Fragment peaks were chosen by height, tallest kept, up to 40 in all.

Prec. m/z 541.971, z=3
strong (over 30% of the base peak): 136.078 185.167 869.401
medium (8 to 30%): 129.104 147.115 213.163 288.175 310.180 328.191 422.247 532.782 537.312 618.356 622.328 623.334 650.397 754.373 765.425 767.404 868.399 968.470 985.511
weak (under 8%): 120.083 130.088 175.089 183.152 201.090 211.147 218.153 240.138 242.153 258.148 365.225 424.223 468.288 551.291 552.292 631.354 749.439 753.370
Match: KEPLYNTQLLNYK
Estimated probability: 99%
Competing matches: none
Theoretical neutral mass: 1622.8668 Da | Share of listed intensity explained: 25% | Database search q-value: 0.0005 | Species: Carnobacterium divergens | Measured neutral mass: 1622.891 Da | Residues the ladder does not order: K1-E2, P3-L4, N6-Q8
Peak assignments: 129.10 = y1-H2O, 130.09 = y1-NH3, 136.08 = imm. Y, 147.12 = y1, 240.14 = b2-H2O, 258.15 = b2, 310.18 = y2, 424.22 = y3, 468.29 = b4, 537.31 = y4, 631.35 = b5, 650.40 = y5
Probably mixed in: IVDMAEGFAK, 2+, precursor 540.78. Ions: 213.16 = b2, 218.15 = y2, 328.19 = b3, 365.23 = y3, 422.25 = y4, 551.29 = y5, 622.33 = y6, 753.37 = y7, 868.40 = y8

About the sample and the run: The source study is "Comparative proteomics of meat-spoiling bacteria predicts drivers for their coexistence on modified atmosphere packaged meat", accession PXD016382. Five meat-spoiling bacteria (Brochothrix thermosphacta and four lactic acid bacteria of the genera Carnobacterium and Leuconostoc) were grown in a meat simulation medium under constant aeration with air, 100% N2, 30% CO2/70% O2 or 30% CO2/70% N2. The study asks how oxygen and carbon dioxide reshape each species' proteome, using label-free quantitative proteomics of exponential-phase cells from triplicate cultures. Sample details: material: bacterial cells; medium: meat simulation medium; time: exponential growth phase. Protease for the digest: trypsin. The peptide ions were fragmented by HCD; the mass spectrometer was Q Exactive HF-X.